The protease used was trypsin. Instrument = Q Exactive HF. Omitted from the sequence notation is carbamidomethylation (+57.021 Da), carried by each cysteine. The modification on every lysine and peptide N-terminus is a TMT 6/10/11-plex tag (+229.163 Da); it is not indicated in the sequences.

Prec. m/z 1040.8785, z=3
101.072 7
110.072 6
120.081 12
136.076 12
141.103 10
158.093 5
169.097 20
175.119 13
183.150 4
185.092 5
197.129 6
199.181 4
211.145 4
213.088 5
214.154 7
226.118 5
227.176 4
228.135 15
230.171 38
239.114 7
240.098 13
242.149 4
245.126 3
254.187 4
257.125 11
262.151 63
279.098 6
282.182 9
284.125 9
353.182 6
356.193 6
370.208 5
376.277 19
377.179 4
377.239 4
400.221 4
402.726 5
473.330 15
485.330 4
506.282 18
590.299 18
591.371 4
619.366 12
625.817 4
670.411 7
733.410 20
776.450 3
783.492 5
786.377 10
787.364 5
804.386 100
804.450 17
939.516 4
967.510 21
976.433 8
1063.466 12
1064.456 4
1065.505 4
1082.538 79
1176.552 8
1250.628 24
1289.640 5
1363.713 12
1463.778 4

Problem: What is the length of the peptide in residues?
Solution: Number of residues: 27.

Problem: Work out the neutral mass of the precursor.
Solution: The calculation (m/z − 1.00728) × 3 returns 3119.614 Da.

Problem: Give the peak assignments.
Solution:
* 175.119 = y1
* 262.151 = y2
* 377.179 = y3
* 804.386 = y8
* 976.433 = y10
* 1063.466 = y11
* 1176.552 = y12
* 1289.640 = y13
* 377.239 = b1
* 506.282 = b2
* 619.366 = b3
* 733.410 = b4
* 804.450 = b5
* 967.510 = b6
* 1082.538 = b7
* 1250.628 = b9
* 1363.713 = b10
* 158.093 = y1-NH3
* 245.126 = y2-NH3
* 786.377 = y8-H2O
* 787.364 = y8-NH3
* 1065.505 = b7-NH3
* 591.371 = a3
* 776.450 = a5
* 939.516 = a6
* 141.103 = internal-PA-CO
* 169.097 = internal-PA
* 185.092 = internal-PS
* 199.181 = internal-LI-CO
* 213.088 = internal-DP
* 214.154 = internal-QL-CO
* 227.176 = internal-LI
* 228.135 = internal-IN
* 242.149 = internal-QL
* 257.125 = internal-QQ
* 279.098 = internal-YD
* 282.182 = internal-PAI
* 284.125 = internal-DPA
* 356.193 = internal-VQQ
* 370.208 = internal-QQL
* 101.072 = imm. Q
* 120.081 = imm. F
* 136.076 = imm. Y
* 230.171 = intact tag

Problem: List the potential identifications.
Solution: FEINAYDPAIVQQLILSGDPSSGVDSR
Est. probability: 0.99

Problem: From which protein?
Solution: Dual E2 ubiquitin-conjugating enzyme/E3 ubiquitin-protein ligase BIRC6 (Birc6, O88738), residues 427 to 453.